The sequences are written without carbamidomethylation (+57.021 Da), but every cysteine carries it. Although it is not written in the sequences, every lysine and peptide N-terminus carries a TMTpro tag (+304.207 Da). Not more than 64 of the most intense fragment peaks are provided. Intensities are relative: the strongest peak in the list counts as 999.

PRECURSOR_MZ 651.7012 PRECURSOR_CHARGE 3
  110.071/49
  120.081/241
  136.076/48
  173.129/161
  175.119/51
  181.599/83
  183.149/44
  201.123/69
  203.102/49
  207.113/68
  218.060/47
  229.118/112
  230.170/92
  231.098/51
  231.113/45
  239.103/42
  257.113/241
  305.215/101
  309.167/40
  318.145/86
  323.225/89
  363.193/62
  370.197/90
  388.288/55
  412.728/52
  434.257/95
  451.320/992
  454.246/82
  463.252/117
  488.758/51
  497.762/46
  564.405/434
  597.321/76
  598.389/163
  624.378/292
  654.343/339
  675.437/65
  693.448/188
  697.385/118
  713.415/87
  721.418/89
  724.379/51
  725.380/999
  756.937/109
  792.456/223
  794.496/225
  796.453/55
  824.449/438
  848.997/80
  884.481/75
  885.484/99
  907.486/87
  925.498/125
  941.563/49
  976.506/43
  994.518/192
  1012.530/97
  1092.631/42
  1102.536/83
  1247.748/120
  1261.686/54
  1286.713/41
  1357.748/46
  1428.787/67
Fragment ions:
mz,ion
451.320,y1
564.405,y2
693.448,y3
794.496,y4
941.563,y5
434.257,b1
597.321,b2
654.343,b3
725.380,b4
824.449,b5
925.498,b6
1012.530,b7
675.437,y3-H2O
907.486,b6-H2O
994.518,b7-H2O
697.385,a4
796.453,a5
173.129,int. VT-CO
201.123,int. VT
203.102,int. TE-CO
231.098,int. TE
120.081,imm F
136.076,imm Y
305.215,intact tag
Putative peptide: EYGAVTSFTELK - secure, 99%
Molecular formula: C77[13C]14H143N15[15N]4O27
Theoretical neutral mass: 1952.0752 Da
Precursor error: +3.4 ppm
Bond coverage: 11 of 11
Residues the ladder does not order: none

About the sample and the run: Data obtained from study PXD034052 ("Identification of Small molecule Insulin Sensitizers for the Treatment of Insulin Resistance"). Biological source: Mus musculus. Sample conditions: multiplex: pooled TMTpro-16plex channels of mixed experimental conditions. Peptides were produced with trypsin as the protease. Data were collected with HCD fragmentation on Orbitrap Eclipse.